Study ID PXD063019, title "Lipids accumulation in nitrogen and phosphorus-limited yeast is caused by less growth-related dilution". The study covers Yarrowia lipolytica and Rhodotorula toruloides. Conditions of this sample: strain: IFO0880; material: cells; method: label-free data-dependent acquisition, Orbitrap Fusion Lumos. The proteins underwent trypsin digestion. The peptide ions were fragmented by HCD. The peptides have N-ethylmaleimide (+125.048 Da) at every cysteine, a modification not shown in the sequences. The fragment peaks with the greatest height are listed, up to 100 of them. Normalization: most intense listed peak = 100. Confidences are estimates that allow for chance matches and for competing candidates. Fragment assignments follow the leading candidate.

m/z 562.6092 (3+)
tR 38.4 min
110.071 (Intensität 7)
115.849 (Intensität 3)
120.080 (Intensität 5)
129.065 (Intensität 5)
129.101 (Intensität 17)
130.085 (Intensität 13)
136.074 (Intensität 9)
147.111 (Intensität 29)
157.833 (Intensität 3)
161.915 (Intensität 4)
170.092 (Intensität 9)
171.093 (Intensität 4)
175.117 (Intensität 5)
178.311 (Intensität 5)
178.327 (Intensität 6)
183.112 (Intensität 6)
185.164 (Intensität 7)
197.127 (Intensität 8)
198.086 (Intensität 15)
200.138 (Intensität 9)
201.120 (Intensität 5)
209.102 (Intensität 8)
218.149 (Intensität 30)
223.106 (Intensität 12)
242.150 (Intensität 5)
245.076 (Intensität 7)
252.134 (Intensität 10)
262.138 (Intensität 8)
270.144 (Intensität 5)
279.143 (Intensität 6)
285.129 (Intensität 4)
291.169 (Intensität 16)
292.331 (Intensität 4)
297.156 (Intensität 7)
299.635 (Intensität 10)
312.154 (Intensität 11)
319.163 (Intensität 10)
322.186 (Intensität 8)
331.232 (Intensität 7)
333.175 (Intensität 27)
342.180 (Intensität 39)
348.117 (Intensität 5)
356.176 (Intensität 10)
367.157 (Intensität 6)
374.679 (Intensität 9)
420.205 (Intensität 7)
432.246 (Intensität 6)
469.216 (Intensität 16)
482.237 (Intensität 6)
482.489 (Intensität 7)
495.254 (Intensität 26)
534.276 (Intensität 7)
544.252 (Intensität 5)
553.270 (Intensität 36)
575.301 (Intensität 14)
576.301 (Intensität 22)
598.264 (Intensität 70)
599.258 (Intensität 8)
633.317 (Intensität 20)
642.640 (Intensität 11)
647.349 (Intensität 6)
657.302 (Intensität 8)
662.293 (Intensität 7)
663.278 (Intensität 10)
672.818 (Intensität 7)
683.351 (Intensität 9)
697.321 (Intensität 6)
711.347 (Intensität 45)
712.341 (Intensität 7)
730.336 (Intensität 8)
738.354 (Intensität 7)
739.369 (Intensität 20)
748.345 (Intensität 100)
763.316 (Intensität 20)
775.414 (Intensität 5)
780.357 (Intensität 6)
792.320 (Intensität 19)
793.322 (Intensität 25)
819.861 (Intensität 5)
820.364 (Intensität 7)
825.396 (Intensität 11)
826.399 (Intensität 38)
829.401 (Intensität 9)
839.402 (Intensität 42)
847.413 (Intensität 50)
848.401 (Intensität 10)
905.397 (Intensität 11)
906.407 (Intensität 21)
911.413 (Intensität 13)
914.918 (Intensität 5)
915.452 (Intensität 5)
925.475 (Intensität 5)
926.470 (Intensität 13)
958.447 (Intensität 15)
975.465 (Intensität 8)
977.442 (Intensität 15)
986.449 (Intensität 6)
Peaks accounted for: y1 +K = 147.11, y2 +D = 262.14, y3 +A = 333.18, y4 +V = 432.25, y6 +GS = 576.30, y7 +G = 633.32, y8 +N(+0.98) = 748.35, y8^2+ = 374.68, y9 +V = 847.41, y10 +Q = 975.47, y14^2+ = 739.37, b2 +AH = 209.10, b3 +L = 322.19, b4 +M(+15.99) = 469.22, b5 +E = 598.26, b5^2+ = 299.64, b6 +I = 711.35, b6^2+ = 356.18, b7 +Q = 839.40, b7^2+ = 420.21, y1-H2O = 129.10, y1-NH3 = 130.09, y8-H2O = 730.34, y9-H2O = 829.40, y10-NH3 = 958.45, b6-CH4SO = 647.35, a6 = 683.35, IQ internal = 242.15, H immonium = 110.07
Candidates, best first: {"AHLM(+15.99)EIQVN(+0.98)GGSVADK": 0.99}
PTMs: oxidation on M4 and deamidation on N9
Molecular formula: C70H116N20O26S
Precursor mass error: -1.9 ppm
Share of listed intensity explained: 46%
Backbone bonds with an ion: 13 of 15
Precursor neutral mass: 1684.806 Da